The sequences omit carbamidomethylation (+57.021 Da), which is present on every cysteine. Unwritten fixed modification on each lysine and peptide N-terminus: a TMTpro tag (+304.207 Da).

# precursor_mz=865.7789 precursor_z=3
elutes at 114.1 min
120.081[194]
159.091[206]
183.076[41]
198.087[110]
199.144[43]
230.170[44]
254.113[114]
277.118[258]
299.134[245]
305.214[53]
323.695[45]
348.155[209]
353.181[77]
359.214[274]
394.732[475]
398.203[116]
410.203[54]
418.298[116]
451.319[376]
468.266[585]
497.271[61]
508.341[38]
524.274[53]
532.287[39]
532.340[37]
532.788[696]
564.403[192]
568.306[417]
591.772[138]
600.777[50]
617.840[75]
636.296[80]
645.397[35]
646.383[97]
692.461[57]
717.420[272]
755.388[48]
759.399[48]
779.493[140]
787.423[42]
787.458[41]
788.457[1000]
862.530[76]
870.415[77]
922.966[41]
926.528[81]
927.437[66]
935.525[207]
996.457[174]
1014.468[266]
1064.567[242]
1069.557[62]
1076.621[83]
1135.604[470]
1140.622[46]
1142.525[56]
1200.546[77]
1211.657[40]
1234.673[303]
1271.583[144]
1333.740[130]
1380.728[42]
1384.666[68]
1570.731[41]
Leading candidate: EGTYDGSWALADVM(+15.99)SQLK
Conf.: near certain
Monoisotopic mass: 2594.3183 Da | Matched intensity: 23% | Bond coverage: 14 of 17 | Protein match: Probable ATP-dependent RNA helicase DDX27 (DDX27, Q96GQ7) | Protein positions: 61-78 | Taxon: Homo sapiens | Precursor neutral mass: 2594.315 Da | Order not shown by the fragments: E1-Y4
Peak assignments:
120.081[194] [n/a]
159.091[206] [imm W]
183.076[41] [n/a]
198.087[110] [n/a]
199.144[43] [n/a]
230.170[44] [n/a]
254.113[114] [n/a]
277.118[258] [n/a]
299.134[245] [n/a]
305.214[53] [tag ion]
323.695[45] [n/a]
348.155[209] [n/a]
353.181[77] [n/a]
359.214[274] [n/a]
394.732[475] [n/a]
398.203[116] [n/a]
410.203[54] [n/a]
418.298[116] [n/a]
451.319[376] [y1]
468.266[585] [n/a]
497.271[61] [n/a]
508.341[38] [n/a]
524.274[53] [n/a]
532.287[39] [n/a]
532.340[37] [n/a]
532.788[696] [n/a]
564.403[192] [y2]
568.306[417] [n/a]
591.772[138] [n/a]
600.777[50] [n/a]
617.840[75] [n/a]
636.296[80] [n/a]
645.397[35] [n/a]
646.383[97] [n/a]
692.461[57] [y3]
717.420[272] [n/a]
755.388[48] [b4]
759.399[48] [n/a]
779.493[140] [y4]
787.423[42] [n/a]
787.458[41] [n/a]
788.457[1000] [n/a]
862.530[76] [y5-CH4SO]
870.415[77] [b5]
922.966[41] [n/a]
926.528[81] [y5]
927.437[66] [b6]
935.525[207] [n/a]
996.457[174] [b7-H2O]
1014.468[266] [b7]
1064.567[242] [n/a]
1069.557[62] [n/a]
1076.621[83] [y7-CH4SO]
1135.604[470] [n/a]
1140.622[46] [y7]
1142.525[56] [n/a]
1200.546[77] [b8]
1211.657[40] [y8]
1234.673[303] [n/a]
1271.583[144] [b9]
1333.740[130] [n/a]
1380.728[42] [n/a]
1384.666[68] [b10]
1570.731[41] [b12]

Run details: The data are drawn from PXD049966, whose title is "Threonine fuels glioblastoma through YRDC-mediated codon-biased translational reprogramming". The sample analysed here came from Homo sapiens. The sample was digested using trypsin. Instrument and fragmentation method: Orbitrap Fusion Lumos, HCD.